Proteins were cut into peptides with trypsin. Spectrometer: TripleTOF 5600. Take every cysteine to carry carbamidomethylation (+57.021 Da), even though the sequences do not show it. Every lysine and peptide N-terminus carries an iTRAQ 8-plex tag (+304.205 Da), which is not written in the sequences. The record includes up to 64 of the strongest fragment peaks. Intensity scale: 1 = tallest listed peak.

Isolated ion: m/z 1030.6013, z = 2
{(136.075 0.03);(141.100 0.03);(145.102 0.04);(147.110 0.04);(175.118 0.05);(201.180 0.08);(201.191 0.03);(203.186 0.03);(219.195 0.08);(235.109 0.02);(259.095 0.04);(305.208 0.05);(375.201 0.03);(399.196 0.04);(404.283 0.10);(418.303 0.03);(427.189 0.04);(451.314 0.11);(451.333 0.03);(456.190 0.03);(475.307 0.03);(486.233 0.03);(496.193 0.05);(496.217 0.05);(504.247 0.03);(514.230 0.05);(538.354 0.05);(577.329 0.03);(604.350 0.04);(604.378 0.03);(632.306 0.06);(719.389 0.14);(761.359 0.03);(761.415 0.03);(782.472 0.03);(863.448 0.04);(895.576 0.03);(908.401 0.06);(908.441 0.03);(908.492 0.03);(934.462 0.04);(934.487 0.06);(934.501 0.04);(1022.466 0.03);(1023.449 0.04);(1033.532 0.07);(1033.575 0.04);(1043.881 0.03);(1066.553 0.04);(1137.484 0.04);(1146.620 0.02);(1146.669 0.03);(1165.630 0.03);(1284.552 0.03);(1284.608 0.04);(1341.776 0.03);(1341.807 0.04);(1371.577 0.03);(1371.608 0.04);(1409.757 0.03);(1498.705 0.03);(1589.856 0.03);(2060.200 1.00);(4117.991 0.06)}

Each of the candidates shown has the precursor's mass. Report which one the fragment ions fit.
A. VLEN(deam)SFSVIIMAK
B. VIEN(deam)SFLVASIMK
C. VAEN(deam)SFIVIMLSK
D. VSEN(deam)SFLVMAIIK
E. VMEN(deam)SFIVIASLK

Candidate C.

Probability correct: 0.99
Fragment assignments: 404.28 [b1] | 451.31 [y1] | 538.35 [y2] | 604.35 [b3] | 719.39 [b4] | 782.47 [y4] | 895.58 [y5] | 1066.55 [b7] | 1165.63 [b8] | 1341.81 [y9] | 1409.76 [b10]